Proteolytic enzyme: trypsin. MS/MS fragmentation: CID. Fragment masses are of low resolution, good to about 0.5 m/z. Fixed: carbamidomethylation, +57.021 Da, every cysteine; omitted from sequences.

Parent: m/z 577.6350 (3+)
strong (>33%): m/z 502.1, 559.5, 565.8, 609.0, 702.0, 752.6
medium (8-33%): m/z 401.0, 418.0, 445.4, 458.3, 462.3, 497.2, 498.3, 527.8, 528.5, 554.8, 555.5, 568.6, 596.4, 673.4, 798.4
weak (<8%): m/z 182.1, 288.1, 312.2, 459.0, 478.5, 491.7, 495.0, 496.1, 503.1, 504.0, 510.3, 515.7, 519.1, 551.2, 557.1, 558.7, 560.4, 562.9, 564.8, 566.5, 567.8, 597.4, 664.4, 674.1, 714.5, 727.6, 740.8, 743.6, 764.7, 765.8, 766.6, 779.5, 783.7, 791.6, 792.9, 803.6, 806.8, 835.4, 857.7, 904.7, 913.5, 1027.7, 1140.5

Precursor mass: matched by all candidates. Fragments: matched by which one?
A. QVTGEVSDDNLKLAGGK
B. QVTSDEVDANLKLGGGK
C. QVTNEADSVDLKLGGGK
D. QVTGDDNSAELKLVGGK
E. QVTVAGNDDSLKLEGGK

Answer: A, QVTGEVSDDNLKLAGGK. Tally of matched b and y ions: 11 for A, 6 for B, 5 for C, 7 for D and 5 for E.

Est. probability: 99%
Ion assignments:
| m/z | ion |
|---|---|
| 312.2 | b3-NH3+ |
| 401.0 | y8++ |
| 445.4 | y5+ |
| 458.3 | y9++ |
| 497.2 | b5-H2O+ |
| 498.3 | b5-NH3+ |
| 502.1 | y15+++ |
| 515.7 | y10++ |
| 555.5 | y6-H2O+ |
| 559.5 | y11++ |
| 596.4 | b6-H2O+ |
| 609.0 | y12++ |
| 673.4 | y13++ or a7+ |
| 702.0 | y14++ |
| 752.6 | y15++ |
| 798.4 | b8-H2O+ |
| 1140.5 | b11-H2O+ |